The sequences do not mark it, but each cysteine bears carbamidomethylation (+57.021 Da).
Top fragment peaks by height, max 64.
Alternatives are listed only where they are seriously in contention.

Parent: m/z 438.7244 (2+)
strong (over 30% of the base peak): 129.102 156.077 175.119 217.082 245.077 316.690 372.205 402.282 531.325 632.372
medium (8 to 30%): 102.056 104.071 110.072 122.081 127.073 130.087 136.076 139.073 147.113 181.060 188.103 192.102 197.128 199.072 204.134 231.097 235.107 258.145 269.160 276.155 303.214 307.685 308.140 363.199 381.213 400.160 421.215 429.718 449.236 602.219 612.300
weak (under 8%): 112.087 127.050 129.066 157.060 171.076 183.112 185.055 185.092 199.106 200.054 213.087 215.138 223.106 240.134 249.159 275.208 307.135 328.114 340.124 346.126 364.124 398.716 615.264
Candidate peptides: {"DETEVKR": "very strong"}
Elemental formula: C35H61N11O15; Calculated mass: 875.4349 Da; Share of listed intensity explained: 50%; Cleavages seen: 6 of 6; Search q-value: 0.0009
Fragment assignments: 102.06 immonium E, 112.09 immonium R-NH3, 175.12 y1, 213.09 internal-ET-H2O, 217.08 a2, 231.10 internal-ET, 245.08 b2, 303.21 y2, 307.69 y5-H2O 2+, 316.69 y5 2+, 328.11 b3-H2O, 346.13 b3, 372.21 y6-H2O 2+, 381.21 y6 2+, 402.28 y3, 429.72 parent-H2O 2+, 531.33 y4, 632.37 y5

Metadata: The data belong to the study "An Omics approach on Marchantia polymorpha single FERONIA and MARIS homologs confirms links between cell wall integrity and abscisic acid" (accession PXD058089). The sample under study is from Marchantia polymorpha. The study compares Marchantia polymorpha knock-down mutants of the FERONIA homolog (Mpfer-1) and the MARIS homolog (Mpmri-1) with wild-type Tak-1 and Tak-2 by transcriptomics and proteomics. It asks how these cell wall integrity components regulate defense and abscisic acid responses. Recorded for this sample: run type: fraction series; material: thallus with rhizoids; pooled conditions: Tak-1, Tak-2, Mpfer-1, Mpmri-1; extract: strong cation exchange fractionation; fraction: SCX fraction 6. Proteins were subjected to digestion with trypsin. Fragmentation was carried out by HCD, with Q Exactive Plus as the instrument.